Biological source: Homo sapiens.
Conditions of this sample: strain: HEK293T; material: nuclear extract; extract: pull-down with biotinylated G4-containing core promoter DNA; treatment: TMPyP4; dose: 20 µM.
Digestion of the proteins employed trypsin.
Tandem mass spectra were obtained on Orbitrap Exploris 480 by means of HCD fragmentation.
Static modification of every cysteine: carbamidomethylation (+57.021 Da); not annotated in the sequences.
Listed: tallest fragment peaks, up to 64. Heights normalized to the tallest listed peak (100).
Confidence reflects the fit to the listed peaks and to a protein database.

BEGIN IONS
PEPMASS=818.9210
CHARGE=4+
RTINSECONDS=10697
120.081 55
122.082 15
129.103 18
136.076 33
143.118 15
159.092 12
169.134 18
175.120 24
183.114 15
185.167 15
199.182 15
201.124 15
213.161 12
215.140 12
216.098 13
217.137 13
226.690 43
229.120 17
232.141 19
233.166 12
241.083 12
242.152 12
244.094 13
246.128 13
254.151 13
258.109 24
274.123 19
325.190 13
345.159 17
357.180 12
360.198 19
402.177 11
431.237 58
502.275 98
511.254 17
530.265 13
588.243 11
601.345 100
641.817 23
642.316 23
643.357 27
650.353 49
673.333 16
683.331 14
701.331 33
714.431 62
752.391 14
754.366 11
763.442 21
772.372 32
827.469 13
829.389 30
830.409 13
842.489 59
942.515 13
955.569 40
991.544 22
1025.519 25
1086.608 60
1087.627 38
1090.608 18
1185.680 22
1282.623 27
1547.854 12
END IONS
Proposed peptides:
#1 LCGAEGLAGPVQEVACLFNTVMLQLVAAQGR, 99%
Chemical formula: C141H234N40O43S3
Precursor mass error: +1.0 ppm
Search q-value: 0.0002
Taxon: Homo sapiens
Observed mass: 3271.655 Da
Order not shown by the fragments: L1-C2, G3-A4, E5-G6, P10-V11, Q12-E13, V14-L17, F18-T20
Fragment annotation: immonium F (120.081), y1 (175.120), TV-18 internal (183.114), LV-28 internal (185.167), TV internal (201.124), LV internal (213.161), NT internal (216.098), EV internal (229.120), y2 (232.141), LQ internal (242.152), a2 (246.128), GPV internal (254.151), QE internal (258.109), b2 (274.123), PVQ internal (325.190), ACL internal (345.159), VQE internal (357.180), y3 (360.198), b4 (402.177), y4 (431.237), y5 (502.275), b6 (588.243), y6 (601.345), a7 (673.333), b7-18 (683.331), b7 (701.331), y7 (714.431), b8-18 (754.366), b8 (772.372), b9 (829.389), y8 (842.489), y9 (955.569), b11 (1025.519), y10 (1086.608), y11 (1185.680), b13 (1282.623), y14 (1547.854)